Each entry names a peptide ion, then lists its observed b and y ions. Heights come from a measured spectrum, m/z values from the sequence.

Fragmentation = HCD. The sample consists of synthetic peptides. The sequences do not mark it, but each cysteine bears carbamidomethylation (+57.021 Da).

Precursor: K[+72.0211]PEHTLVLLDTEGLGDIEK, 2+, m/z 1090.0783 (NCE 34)
[147.113, 375] <y1>
[276.155, 325] <y2>
[298.176, 288] <b2>
[389.239, 405] <y3>
[427.219, 500] <b3>
[504.266, 155] <y4>
[561.288, 666] <y5>
[564.278, 568] <b4>
[660.364, 92] <b11++>
[665.325, 232] <b5>
[674.372, 230] <y6>
[701.377, 999] <y13++>
[731.393, 629] <y7>
[778.409, 303] <b6>
[860.436, 208] <y8>
[876.973, 161] <y16++>
[877.478, 783] <b7>
[961.484, 462] <y9>
[990.562, 488] <b8>
[1076.511, 333] <y10>
[1103.646, 312] <b9>
[1189.595, 453] <y11>
[1218.673, 266] <b10>
[1302.679, 738] <y12>
[1401.747, 411] <y13>
[1448.763, 180] <b12>
[1505.785, 110] <b13>
[1514.831, 254] <y14>
[1615.879, 269] <y15>
[1752.938, 80] <y16>
[1790.917, 100] <b16>

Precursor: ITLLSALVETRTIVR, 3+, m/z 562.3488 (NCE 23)
[215.139, 240] <b2>
[328.223, 60] <b3>
[373.238, 10] <y6++>
[437.759, 20] <y7++>
[441.307, 50] <b4>
[487.293, 30] <y8++>
[543.835, 60] <y9++>
[579.354, 130] <y10++>
[622.870, 609] <y11++>
[679.412, 460] <y12++>
[735.954, 999] <y13++>
[786.478, 370] <y14++>

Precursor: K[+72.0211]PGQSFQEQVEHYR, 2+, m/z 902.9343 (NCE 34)
[175.119, 999] <y1>
[298.176, 161] <b2>
[338.182, 274] <y2>
[355.198, 265] <b3>
[475.241, 336] <y3>
[604.284, 181] <y4>
[831.411, 172] <y6>
[960.453, 193] <y7>
[1235.580, 223] <y9>
[1322.612, 209] <y10>
[1507.692, 183] <y12>

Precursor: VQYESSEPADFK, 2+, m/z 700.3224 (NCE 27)
[147.113, 30] <y1>
[228.134, 889] <b2>
[294.181, 120] <y2>
[391.198, 120] <b3>
[409.208, 30] <y3>
[480.245, 10] <y4>
[520.240, 50] <b4>
[577.298, 360] <y5>
[586.759, 30] <y10++>
[607.272, 20] <b5>
[706.341, 50] <y6>
[793.373, 130] <y7>
[823.347, 20] <b7>
[880.405, 350] <y8>
[991.437, 40] <b9>
[1009.447, 240] <y9>
[1172.511, 999] <y10>

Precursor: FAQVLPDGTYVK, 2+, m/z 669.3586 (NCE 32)
[147.113, 50] <y1>
[219.113, 180] <b2>
[246.181, 30] <y2>
[347.171, 500] <b3>
[390.200, 120] <y7++>
[409.245, 70] <y3>
[446.240, 130] <b4>
[446.742, 10] <y8++>
[510.292, 20] <y4>
[559.324, 30] <b5>
[567.314, 220] <y5>
[682.341, 50] <y6>
[779.393, 999] <y7>
[892.477, 420] <y8>
[991.546, 220] <y9>
[1119.604, 30] <y10>
[1190.642, 20] <y11>

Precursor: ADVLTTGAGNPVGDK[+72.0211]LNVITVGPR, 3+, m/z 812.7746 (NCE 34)
[175.119, 132] <y1>
[187.071, 88] <b2>
[272.172, 76] <y2>
[286.140, 556] <b3>
[329.193, 479] <y3>
[371.235, 59] <y7++>
[399.224, 126] <b4>
[428.256, 140] <y8++>
[428.262, 140] <y4>
[500.271, 81] <b5>
[529.309, 533] <y5>
[642.393, 746] <y6>
[729.378, 52] <b8>
[741.462, 304] <y7>
[768.941, 259] <y14++>
[786.399, 37] <b9>
[855.505, 999] <y8>
[900.442, 134] <b10>
[968.589, 484] <y9>
[1096.563, 31] <b12>
[1168.705, 209] <y10>
[1268.612, 43] <b14>
[1283.732, 139] <y11>
[1340.753, 888] <y12>
[1439.822, 59] <y13>
[1536.874, 261] <y14>

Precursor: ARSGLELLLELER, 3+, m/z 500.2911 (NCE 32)
[175.119, 140] <y1>
[304.162, 70] <y2>
[307.666, 30] <b6++>
[330.190, 50] <y5++>
[364.208, 70] <b7++>
[372.199, 20] <b4>
[417.246, 340] <y3>
[420.751, 30] <b8++>
[485.283, 110] <b5>
[546.288, 719] <y4>
[598.356, 20] <b11++>
[614.326, 829] <b6>
[659.372, 999] <y5>
[727.410, 849] <b7>
[772.456, 270] <y6>
[840.494, 380] <b8>
[885.540, 50] <y7>
[953.578, 30] <b9>
[1082.620, 20] <b10>

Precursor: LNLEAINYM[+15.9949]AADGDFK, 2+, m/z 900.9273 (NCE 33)
[147.113, 55] <y1>
[228.134, 999] <b2>
[294.181, 181] <y2>
[341.218, 153] <b3>
[409.208, 22] <y3>
[466.230, 166] <y4>
[470.261, 49] <b4>
[541.298, 64] <b5>
[581.257, 98] <y5>
[652.294, 95] <y6>
[723.331, 112] <y7>
[870.366, 51] <y8>
[1033.430, 60] <y9>
[1147.472, 57] <y10>
[1260.557, 22] <y11>
[1331.594, 19] <y12>
[1460.636, 14] <y13>

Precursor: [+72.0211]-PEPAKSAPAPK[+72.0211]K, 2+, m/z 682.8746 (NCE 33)
[147.113, 518] <y1>
[347.229, 120] <y2>
[444.282, 977] <y3>
[449.771, 73] <y8++>
[485.290, 37] <y9++>
[515.319, 69] <y4>
[533.816, 999] <y10++>
[612.372, 638] <y5>
[683.409, 208] <y6>
[770.441, 600] <y7>
[898.536, 162] <y8>
[969.573, 96] <y9>
[1066.625, 254] <y10>